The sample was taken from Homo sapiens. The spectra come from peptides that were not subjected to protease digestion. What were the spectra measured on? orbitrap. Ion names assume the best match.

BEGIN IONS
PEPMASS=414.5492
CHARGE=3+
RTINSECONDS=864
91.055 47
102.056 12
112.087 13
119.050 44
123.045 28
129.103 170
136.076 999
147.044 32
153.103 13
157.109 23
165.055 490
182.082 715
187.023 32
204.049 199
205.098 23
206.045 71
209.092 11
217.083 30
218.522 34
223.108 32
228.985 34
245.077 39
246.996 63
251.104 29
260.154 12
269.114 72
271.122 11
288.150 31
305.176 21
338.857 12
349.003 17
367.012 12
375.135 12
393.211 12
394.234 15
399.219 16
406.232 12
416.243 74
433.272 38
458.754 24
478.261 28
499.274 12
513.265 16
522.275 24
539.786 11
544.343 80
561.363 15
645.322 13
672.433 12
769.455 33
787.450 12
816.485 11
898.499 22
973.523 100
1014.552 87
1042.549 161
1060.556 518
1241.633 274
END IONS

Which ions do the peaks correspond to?
Y immonium = 136.08, y1 = 182.08, b9 = 1060.56, precursor = 1241.63, b9-H2O = 1042.55, b8 = 973.52, b4 = 544.34, b3 = 416.24, y2 = 269.11, int. DE = 245.08, b6-H2O = 769.46, b2 = 288.15, int. DE-CO = 217.08, y2-H2O = 251.10, b8-H2O++ = 478.26, b7++ = 458.75, b9-NH3++ = 522.28, b7-H2O = 898.50, b3-NH3 = 399.22, b6++ = 394.23, R-NH3 immonium = 112.09, E immonium = 102.06, a2 = 260.15, b5 = 672.43, b2-NH3 = 271.12

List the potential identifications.
RMKKKDEGSY (prob. 0.99)

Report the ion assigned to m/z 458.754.
The identity of the m/z 458.754 peak is b7++: the first 7 residues (RMKKKDE), charge 2+.

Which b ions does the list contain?
b2, b3, b4, b5, b6, b7, b8 and b9.

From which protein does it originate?
Syndecan-1 (SDC1, P18827), residues 277 to 286 (other genes whose proteins hold it: 2).